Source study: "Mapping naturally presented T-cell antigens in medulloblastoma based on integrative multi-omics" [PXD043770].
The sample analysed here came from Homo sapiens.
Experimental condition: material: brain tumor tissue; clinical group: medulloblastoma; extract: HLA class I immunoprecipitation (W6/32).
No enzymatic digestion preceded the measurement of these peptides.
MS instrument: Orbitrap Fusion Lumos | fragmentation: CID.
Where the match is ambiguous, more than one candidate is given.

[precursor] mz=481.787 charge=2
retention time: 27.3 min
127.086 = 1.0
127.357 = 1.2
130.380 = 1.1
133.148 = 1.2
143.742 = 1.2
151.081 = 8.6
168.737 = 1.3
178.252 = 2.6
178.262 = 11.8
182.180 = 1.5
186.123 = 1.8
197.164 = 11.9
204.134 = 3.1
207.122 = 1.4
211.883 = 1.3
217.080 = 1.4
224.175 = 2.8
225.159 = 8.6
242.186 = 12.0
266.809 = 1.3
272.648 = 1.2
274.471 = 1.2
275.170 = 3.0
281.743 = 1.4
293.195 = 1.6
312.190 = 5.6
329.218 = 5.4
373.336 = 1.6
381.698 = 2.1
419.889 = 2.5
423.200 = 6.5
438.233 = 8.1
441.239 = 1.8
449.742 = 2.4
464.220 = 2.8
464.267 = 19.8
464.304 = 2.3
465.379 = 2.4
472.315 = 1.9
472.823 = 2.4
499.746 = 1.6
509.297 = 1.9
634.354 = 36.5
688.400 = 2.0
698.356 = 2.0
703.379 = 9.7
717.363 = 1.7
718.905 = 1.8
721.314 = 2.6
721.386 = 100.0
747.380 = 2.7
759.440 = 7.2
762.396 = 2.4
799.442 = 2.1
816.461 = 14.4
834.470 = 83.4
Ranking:
* KLSPVYAGK [0.99]
Molecular formula: C45H75N11O12
Monoisotopic mass: 961.5597 Da
Share of listed intensity explained: 71%
Backbone bonds with an ion: 7 of 8
From protein: von Willebrand factor (VWF, P04275)
Position in protein: 511-519
Protein's organism: Homo sapiens
What each peak is:
204.134: y2
275.170: y3
438.233: y4
634.354: y6
721.386: y7
834.470: y8
242.186: b2
329.218: b3
688.400: b6
759.440: b7
816.461: b8
186.123: y2-H2O
703.379: y7-H2O
224.175: b2-H2O
225.159: b2-NH3
312.190: b3-NH3